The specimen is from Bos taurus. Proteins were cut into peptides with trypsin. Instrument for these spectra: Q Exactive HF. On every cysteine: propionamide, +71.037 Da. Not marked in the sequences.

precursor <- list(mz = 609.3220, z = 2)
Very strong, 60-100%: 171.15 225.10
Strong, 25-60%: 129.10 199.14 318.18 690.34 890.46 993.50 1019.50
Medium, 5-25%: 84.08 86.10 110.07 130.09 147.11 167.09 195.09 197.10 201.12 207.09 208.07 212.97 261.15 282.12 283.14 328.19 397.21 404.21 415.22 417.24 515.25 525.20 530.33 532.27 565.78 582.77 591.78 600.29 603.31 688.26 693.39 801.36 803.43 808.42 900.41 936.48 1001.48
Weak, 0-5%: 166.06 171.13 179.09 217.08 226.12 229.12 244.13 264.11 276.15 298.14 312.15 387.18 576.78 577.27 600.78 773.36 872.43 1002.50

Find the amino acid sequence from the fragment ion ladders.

With a charge of 2+, the precursor at m/z 609.3220 amounts to 1216.629 Da as a neutral molecule.

y series, read from the C-terminus, starting from water plus a proton (19.018):
y1 147.11: +128.09 = K
y2 276.15: +129.04 = E
y3 404.21: +128.06 = Q
y4 532.27: +128.06 = Q
y5 603.31: +71.04 = A
y6 690.34: +87.03 = S
y7 803.43: +113.09 = L/I
y8 890.46: +87.03 = S
y9 1019.50: +129.04 = a mass that would fit E
From: last y ion; to: whole peptide (MH+); difference: 198.14 = a mass that would fit V + V

Reading the b ions from the N-terminus, with a proton (1.007) as the start:
b2 199.14: +198.13 = a mass that would fit V + V
b3 328.19: +129.05 = a mass that would fit E
b4 415.22: +87.03 = S

Combined: [198.13][129.05]SLSAQQEK. These steps give only the mass of each gap. Any L could be I.

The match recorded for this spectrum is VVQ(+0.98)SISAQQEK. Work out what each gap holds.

198.13: VV, 198.137 by calculation
129.05: Q(+0.98), 129.043 by calculation
The whole peptide comes to 1216.630 Da, against 1216.629 measured.

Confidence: very high, 99%
Fragment ions:
- K-NH3 immonium, 84.08
- L/I immonium, 86.10
- y1-H2O, 129.10
- y1-NH3, 130.09
- y1, 147.11
- a2, 171.15
- b2, 199.14
- internal SI, 201.12
- internal Q(+0.98)S, 217.08
- internal VQ(+0.98), 229.12
- y2, 276.15
- b3, 328.19
- y3-NH3, 387.18
- b4-H2O, 397.21
- y3, 404.21
- b4, 415.22
- y4-NH3, 515.25
- y4, 532.27
- y5, 603.31
- y6, 690.34
- y7, 803.43
- y8, 890.46
- y9, 1019.50